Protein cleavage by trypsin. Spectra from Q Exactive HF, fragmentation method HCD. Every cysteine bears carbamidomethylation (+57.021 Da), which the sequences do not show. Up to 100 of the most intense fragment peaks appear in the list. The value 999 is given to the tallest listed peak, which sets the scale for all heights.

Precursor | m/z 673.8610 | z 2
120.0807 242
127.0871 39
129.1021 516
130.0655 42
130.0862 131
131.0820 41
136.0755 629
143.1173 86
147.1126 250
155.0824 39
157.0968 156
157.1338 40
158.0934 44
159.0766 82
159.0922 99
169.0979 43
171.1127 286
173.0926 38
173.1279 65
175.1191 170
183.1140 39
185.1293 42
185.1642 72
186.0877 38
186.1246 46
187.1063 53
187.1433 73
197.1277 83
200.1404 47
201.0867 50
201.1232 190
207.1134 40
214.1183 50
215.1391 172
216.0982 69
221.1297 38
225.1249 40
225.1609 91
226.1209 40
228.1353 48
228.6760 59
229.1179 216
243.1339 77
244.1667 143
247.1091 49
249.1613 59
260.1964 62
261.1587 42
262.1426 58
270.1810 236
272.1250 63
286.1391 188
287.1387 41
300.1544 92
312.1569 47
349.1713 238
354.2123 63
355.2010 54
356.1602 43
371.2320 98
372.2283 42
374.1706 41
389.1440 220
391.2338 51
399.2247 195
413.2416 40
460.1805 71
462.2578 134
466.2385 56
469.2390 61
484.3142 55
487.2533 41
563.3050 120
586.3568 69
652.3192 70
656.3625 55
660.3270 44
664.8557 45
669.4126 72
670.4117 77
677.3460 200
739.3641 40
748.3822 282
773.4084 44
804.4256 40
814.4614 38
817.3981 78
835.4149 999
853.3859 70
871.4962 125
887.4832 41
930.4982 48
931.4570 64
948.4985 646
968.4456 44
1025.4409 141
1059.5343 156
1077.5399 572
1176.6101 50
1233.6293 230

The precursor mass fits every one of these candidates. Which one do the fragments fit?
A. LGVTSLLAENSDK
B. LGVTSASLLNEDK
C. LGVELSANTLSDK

Candidate C: LGVELSANTLSDK. Per candidate, the matched b and y ions number 9 for A, 8 for B and 15 for C.

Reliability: 99%
Fragment assignments:
129.1021	y1-H2O
130.0862	y1-NH3
131.0820	internal SA-CO
143.1173	a2
147.1126	y1
157.0968	internal GV
158.0934	internal AN-CO
159.0766	internal SA
171.1127	b2
173.1279	internal LS-CO
183.1140	internal LS-H2O
186.0877	internal AN
187.1433	internal TL-CO
197.1277	internal TL-H2O
201.1232	internal LS
215.1391	internal TL
216.0982	internal NT
225.1249	internal EL-H2O
229.1179	internal VE
243.1339	internal EL
262.1426	y2
270.1810	b3
286.1391	internal GVE
349.1713	y3
399.2247	b4
462.2578	y4
466.2385	y9-NH3^2
563.3050	y5
664.8557	precursor-H2O^2
677.3460	y6
748.3822	y7
817.3981	y8-H2O
835.4149	y8
948.4985	y9
1059.5343	y10-H2O
1077.5399	y10
1176.6101	y11
1233.6293	y12